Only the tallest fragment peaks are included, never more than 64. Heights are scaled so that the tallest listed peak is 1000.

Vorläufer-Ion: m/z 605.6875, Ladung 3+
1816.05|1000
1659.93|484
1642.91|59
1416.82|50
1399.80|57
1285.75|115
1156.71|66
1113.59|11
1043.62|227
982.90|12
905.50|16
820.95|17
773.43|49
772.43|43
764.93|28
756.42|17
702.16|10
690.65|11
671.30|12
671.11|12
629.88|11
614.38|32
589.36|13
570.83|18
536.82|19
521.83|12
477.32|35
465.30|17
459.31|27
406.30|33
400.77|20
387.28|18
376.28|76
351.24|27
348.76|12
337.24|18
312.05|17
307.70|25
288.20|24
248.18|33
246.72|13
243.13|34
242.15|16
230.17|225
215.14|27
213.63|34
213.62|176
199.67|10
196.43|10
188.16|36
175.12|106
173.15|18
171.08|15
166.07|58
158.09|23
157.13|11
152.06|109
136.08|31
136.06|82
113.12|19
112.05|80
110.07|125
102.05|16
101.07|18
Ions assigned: {"b5": 1043.62, "intact tag": 230.17, "b7": 1285.75, "y1": 175.12, "b6": 1156.71, "b8": 1399.80, "y6": 772.43, "b2^2": 351.24, "y2": 288.20, "y1-17": 158.09, "b3^2": 400.77, "immonium Q": 101.07, "immonium E": 102.05}
Top candidate: [+229.1629]-NK[+229.1629]VQDLENQLR 99%
Monoisotopic mass: 1814.0416 Da; Precursor error: -0.5 ppm; Matched intensity: 24%; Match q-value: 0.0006; Protein match: PTB domain-containing engulfment adapter protein 1 (GULP1, Q9UBP9); Location: 185-195; Taxon: Homo sapiens; Neutral mass: 1814.041 Da

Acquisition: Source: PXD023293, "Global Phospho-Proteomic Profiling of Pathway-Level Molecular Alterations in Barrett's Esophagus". Sample origin: Homo sapiens. Experimental condition: material: esophageal biopsy; multiplexed: Barrett's esophagus, paired adjacent normal and non-Barrett's control biopsies. Enzymatic digestion was performed using trypsin. MS/MS acquired on Q Exactive HF-X. The software merged each recognised isotope cluster into one peak at charge 1.